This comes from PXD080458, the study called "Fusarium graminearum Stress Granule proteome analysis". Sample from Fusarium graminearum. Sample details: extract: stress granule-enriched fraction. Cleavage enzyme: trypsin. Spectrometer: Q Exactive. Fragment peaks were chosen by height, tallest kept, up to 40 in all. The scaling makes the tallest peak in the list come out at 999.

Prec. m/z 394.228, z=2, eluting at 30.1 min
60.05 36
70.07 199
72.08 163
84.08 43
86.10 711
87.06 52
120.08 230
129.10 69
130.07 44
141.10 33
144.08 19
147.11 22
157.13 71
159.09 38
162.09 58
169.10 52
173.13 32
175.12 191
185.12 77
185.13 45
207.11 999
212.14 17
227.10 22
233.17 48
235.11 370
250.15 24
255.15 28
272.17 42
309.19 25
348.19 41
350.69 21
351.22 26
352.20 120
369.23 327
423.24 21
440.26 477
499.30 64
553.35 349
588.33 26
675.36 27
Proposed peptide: SFIAPPR
Reliability: 0.99
Mods: none | Elemental formula: C37H58N10O9 | Monoisotopic mass: 786.4388 Da | Intensity explained: 83% | Backbone bonds with an ion: 5 of 6 | Protein match: Mitochondrial ATPase complex subunit ATP10 (FUG_LOCUS257866, A0A4U9F8L6) | Residues: 143-149 | Stretches of unproven order: S1-F2
Peak labels: 175.12 y1; 272.17 y2; 369.23 y3; 440.26 y4; 553.35 y5; 235.11 b2; 348.19 b3; 255.15 y2-NH3; 351.22 y3-H2O; 352.20 y3-NH3; 423.24 y4-NH3; 60.05 a1; 207.11 a2; 141.10 internal-AP-CO; 157.13 internal-IA-CO; 169.10 internal-AP; 185.13 internal-IA; 70.07 Imm-P; 86.10 Imm-L/I; 120.08 Imm-F